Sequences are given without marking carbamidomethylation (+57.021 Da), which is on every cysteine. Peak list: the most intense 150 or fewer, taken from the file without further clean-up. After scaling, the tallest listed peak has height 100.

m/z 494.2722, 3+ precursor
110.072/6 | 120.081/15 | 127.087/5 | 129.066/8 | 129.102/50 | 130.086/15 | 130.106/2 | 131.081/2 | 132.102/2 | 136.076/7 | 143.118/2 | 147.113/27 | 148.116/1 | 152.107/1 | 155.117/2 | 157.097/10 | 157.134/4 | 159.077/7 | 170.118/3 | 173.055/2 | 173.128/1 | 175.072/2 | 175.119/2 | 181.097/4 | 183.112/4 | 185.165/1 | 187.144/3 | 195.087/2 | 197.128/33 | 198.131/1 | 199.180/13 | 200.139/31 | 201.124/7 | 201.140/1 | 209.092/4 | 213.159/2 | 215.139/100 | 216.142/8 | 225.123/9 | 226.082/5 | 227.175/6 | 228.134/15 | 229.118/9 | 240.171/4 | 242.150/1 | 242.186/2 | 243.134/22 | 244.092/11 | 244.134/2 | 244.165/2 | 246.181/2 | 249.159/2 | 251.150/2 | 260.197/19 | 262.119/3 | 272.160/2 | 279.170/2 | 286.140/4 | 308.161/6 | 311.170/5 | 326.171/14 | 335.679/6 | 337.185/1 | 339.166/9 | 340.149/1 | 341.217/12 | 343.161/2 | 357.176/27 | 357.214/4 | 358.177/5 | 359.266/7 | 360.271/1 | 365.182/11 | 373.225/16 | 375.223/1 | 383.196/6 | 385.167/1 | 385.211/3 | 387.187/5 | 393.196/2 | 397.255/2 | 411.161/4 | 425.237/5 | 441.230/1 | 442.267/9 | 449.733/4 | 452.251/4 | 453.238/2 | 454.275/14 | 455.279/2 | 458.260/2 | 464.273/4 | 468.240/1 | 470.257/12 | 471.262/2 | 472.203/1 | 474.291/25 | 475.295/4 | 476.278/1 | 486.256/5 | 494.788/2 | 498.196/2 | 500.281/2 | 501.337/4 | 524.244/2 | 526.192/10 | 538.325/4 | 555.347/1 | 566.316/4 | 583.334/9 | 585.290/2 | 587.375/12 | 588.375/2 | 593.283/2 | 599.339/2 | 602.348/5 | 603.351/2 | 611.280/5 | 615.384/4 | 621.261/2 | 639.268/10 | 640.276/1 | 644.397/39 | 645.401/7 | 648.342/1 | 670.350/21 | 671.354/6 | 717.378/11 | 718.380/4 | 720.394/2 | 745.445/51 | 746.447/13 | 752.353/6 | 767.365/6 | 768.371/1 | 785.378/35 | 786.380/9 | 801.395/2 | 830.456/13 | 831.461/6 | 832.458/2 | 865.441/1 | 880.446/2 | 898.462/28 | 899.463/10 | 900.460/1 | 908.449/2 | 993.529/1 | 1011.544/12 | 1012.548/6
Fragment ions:
- 147.113: y1 +K
- 260.197: y2 +I
- 397.255: y3 +H
- 454.275: y4 +G
- 670.350: y6 +SE
- 335.679: y6²⁺
- 785.378: y7 +D
- 393.196: y7²⁺
- 898.462: y8 +L
- 449.733: y8²⁺
- 1011.544: y9 +L
- 243.134: b2 +LE
- 357.176: b3 +N
- 470.257: b4 +L
- 129.102: y1-H2O
- 130.086: y1-NH3
- 242.186: y2-H2O
- 767.365: y7-H2O
- 880.446: y8-H2O
- 993.529: y9-H2O
- 225.123: b2-H2O
- 339.166: b3-H2O
- 340.149: b3-NH3
- 452.251: b4-H2O
- 453.238: b4-NH3
- 566.316: b5-NH3
- 215.139: a2
- 442.267: a4
- 341.217: int. NLL
- 411.161: int. SEGH
- 110.072: imm. H
- 130.106: y1-H2O+i
- 148.116: y1+i
- 216.142: a2+i
- 244.134: b2+i
- 358.177: b3+i
- 455.279: y4+i
- 471.262: b4+i
- 671.354: y6+i
- 768.371: y7-H2O+i
- 786.380: y7+i
- 899.463: y8+i
- 900.460: y8+2i
- 1012.548: y9+i
ID: LENLLLDSEGHIK (firm, 99%)
Modified residues: none
Elemental formula: C65H109N17O22
Calculated mass: 1479.7933 Da
Explained intensity: 45%
Bond coverage: 10 of 12
Protein: Protein kinase domain-containing protein (NEMVEDRAFT_v1g155794, A8DVA9)
Location: 92-104
Protein's organism: Nematostella vectensis
Precursor neutral mass: 1479.795 Da
Residues whose order the peaks leave open: L1-E2, S8-E9

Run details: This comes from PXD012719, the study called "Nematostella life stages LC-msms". The sample originates from Nematostella vectensis. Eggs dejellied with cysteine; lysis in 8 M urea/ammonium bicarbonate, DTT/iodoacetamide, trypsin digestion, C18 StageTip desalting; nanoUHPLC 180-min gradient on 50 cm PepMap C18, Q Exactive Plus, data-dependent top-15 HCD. The sample was digested using trypsin. The technique used to fragment the peptides was HCD.